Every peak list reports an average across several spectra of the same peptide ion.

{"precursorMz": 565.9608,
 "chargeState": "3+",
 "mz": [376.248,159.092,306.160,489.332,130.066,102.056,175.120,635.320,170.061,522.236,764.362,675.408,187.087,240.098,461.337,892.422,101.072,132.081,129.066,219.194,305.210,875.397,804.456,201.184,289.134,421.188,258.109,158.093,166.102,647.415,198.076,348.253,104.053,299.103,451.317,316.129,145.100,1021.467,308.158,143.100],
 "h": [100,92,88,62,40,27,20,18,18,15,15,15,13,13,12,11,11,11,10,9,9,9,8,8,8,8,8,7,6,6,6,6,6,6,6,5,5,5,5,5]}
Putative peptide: (+304.21)-AIWEQELTDMR (near certain, 99%)
Chemical formula: C67[13C]7H118N19[15N]O23S
Intensity explained: 80%
Bond coverage: 10 of 10
Protein: Aspartate aminotransferase (aspC, P00509)
Position in protein: 305-315
Organism: Escherichia coli
Residues the ladder does not order: none
Peak assignments: {"y1": 175.12, "y2": 306.16, "y3": 421.19, "y4": 522.24, "y5": 635.32, "y6": 764.36, "y7": 892.42, "y8": 1021.47, "b1": 376.25, "b2": 489.33, "b3": 675.41, "b4": 804.46, "y1-17": 158.09, "y2-17": 289.13, "y7-17": 875.40, "a1": 348.25, "a2": 461.34, "a3": 647.42, "int(EQ-18)": 240.10, "int(EQ)": 258.11, "int(WE)": 316.13, "immonium Q": 101.07, "immonium E": 102.06, "immonium M": 104.05, "immonium W": 159.09, "whole tag": 305.21}

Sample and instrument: The sample was sourced from Escherichia coli. Fragmentation technique: HCD.